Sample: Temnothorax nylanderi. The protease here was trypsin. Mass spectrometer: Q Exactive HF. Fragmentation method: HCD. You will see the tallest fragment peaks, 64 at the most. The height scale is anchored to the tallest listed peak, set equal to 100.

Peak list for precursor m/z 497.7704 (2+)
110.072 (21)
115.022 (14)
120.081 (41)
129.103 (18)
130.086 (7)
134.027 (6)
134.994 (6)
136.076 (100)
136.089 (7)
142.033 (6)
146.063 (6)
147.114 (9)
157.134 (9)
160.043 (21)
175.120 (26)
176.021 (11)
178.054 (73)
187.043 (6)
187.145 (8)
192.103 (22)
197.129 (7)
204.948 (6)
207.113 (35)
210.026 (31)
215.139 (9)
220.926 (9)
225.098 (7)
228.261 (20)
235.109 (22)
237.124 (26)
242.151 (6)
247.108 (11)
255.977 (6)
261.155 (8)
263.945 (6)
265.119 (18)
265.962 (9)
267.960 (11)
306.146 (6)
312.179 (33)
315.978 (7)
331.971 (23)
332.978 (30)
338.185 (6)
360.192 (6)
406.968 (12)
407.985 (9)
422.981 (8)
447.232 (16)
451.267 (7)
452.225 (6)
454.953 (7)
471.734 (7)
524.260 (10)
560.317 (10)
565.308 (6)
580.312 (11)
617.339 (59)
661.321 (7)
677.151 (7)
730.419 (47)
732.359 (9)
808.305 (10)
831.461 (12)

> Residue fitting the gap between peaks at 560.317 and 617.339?
The spacing of 57.022 matches glycine (G), whose residue mass is 57.021.

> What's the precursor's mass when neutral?
A neutral mass of 993.526 Da follows from (m/z − 1.00728) × 2.

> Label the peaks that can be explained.
ion	m/z
immonium Y	136.076
y6	617.339
y7	730.419
a2	237.124
y1	175.120
b2	265.119
y4	447.232
b2-H2O	247.108
y5	560.317
b3-H2O	360.192

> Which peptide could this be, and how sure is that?
YTIGLGQSR, firm

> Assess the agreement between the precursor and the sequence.
The theoretical value, m/z 497.7694, yields a relative error of +1.9 ppm.

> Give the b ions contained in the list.
b2.